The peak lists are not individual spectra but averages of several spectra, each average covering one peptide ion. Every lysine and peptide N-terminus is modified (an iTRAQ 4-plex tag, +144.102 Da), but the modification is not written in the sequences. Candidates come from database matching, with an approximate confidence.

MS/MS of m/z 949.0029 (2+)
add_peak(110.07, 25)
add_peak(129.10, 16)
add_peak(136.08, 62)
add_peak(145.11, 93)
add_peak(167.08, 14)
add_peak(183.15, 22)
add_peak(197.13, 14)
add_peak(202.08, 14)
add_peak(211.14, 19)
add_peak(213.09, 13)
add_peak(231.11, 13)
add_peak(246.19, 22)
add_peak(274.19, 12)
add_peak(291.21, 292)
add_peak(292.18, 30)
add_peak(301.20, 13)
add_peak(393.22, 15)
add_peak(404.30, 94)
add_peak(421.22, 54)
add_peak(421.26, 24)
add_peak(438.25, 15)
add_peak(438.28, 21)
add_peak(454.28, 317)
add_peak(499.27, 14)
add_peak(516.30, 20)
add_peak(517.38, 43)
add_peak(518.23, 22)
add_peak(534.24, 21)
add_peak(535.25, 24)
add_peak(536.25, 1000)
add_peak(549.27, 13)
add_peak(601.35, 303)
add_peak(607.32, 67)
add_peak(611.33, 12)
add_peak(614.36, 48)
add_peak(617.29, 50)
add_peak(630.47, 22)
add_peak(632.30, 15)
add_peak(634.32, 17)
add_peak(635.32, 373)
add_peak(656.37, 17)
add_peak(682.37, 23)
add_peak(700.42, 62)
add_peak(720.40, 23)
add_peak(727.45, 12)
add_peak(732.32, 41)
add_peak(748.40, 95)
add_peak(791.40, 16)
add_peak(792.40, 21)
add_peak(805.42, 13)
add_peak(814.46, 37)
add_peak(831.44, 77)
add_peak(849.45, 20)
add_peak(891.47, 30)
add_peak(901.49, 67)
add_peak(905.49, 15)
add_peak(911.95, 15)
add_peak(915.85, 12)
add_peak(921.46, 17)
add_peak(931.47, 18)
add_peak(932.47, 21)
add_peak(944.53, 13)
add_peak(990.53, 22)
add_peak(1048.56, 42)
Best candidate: FEDVLTFSNVFYK [99%]
Mods: only the fixed ones | Elemental formula: C86[13C]6H133N17[15N]2O24 | Share of listed intensity explained: 77% | Bonds covered: 12 of 12 | Stretches of unproven order: none
Fragment annotation:
add_peak(110.07, 25) = ?
add_peak(129.10, 16) = ?
add_peak(136.08, 62) = Imm-Y
add_peak(145.11, 93) = cleaved tag
add_peak(167.08, 14) = ?
add_peak(183.15, 22) = ?
add_peak(197.13, 14) = ?
add_peak(202.08, 14) = int(SN)
add_peak(211.14, 19) = ?
add_peak(213.09, 13) = ?
add_peak(231.11, 13) = ?
add_peak(246.19, 22) = ?
add_peak(274.19, 12) = y1-NH3
add_peak(291.21, 292) = y1
add_peak(292.18, 30) = b1
add_peak(301.20, 13) = ?
add_peak(393.22, 15) = a2
add_peak(404.30, 94) = ?
add_peak(421.22, 54) = b2
add_peak(421.26, 24) = ?
add_peak(438.25, 15) = ?
add_peak(438.28, 21) = ?
add_peak(454.28, 317) = y2
add_peak(499.27, 14) = ?
add_peak(516.30, 20) = ?
add_peak(517.38, 43) = ?
add_peak(518.23, 22) = b3-H2O
add_peak(534.24, 21) = ?
add_peak(535.25, 24) = ?
add_peak(536.25, 1000) = b3
add_peak(549.27, 13) = ?
add_peak(601.35, 303) = y3
add_peak(607.32, 67) = a4
add_peak(611.33, 12) = ?
add_peak(614.36, 48) = ?
add_peak(617.29, 50) = ?
add_peak(630.47, 22) = ?
add_peak(632.30, 15) = ?
add_peak(634.32, 17) = ?
add_peak(635.32, 373) = b4
add_peak(656.37, 17) = ?
add_peak(682.37, 23) = ?
add_peak(700.42, 62) = y4
add_peak(720.40, 23) = a5
add_peak(727.45, 12) = ?
add_peak(732.32, 41) = ?
add_peak(748.40, 95) = b5
add_peak(791.40, 16) = ?
add_peak(792.40, 21) = ?
add_peak(805.42, 13) = ?
add_peak(814.46, 37) = y5
add_peak(831.44, 77) = b6-H2O
add_peak(849.45, 20) = b6
add_peak(891.47, 30) = ?
add_peak(901.49, 67) = y6
add_peak(905.49, 15) = ?
add_peak(911.95, 15) = ?
add_peak(915.85, 12) = ?
add_peak(921.46, 17) = ?
add_peak(931.47, 18) = ?
add_peak(932.47, 21) = ?
add_peak(944.53, 13) = ?
add_peak(990.53, 22) = ?
add_peak(1048.56, 42) = y7

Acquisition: The analysed material came from Plasmodium falciparum. Fragmentation method: HCD.